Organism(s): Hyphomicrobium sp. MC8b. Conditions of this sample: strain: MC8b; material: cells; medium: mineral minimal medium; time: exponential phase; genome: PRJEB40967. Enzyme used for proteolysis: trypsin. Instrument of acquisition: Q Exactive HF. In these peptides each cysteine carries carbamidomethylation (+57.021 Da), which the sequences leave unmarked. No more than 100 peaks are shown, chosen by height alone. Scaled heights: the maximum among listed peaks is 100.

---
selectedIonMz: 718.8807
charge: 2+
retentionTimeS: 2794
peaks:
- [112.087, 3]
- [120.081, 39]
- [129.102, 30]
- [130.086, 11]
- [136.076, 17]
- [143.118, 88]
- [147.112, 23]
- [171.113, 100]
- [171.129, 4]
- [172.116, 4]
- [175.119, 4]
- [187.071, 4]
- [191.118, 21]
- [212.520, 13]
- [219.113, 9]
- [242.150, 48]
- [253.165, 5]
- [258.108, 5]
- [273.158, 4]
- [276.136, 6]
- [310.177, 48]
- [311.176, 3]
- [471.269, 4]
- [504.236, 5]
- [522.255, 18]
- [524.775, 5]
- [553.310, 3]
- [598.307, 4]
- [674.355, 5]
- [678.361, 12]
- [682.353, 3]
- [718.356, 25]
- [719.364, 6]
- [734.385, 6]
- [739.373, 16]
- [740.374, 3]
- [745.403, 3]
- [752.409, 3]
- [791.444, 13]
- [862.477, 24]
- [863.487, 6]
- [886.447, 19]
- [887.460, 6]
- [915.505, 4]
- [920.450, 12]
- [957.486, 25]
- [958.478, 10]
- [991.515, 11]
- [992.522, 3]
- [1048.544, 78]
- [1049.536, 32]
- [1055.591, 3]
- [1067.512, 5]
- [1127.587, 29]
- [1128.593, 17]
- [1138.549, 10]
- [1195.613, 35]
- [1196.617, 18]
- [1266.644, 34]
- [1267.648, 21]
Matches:
1. AVAFGEALRPDYK, 99%
Mods: none | Precursor mass error: +0.6 ppm | Cleavages seen: 10 of 12 | Neutral mass: 1435.747 Da
Ions assigned: 112.087 -> imm. R-NH3, 120.081 -> imm. F, 129.102 -> y1-H2O+, 130.086 -> y1-NH3+, 136.076 -> imm. Y, 143.118 -> a2+, 147.112 -> y1+, 171.113 -> b2+, 172.116 -> b2+ isotope, 187.071 -> GE internal, 191.118 -> AF-CO internal, 219.113 -> AF internal, 242.150 -> b3+, 258.108 -> GEA internal, 276.136 -> AFG internal, 310.177 -> y2+, 522.255 -> y4+, 524.775 -> y9++, 598.307 -> y10++, 674.355 -> y12-H2O++, 678.361 -> y5+, 791.444 -> y6+, 862.477 -> y7+, 863.487 -> y7+ isotope, 915.505 -> b9+, 991.515 -> y8+, 992.522 -> y8+ isotope, 1048.544 -> y9+, 1127.587 -> b11+, 1128.593 -> b11+ isotope, 1195.613 -> y10+, 1196.617 -> y10+ isotope, 1266.644 -> y11+, 1267.648 -> y11+ isotope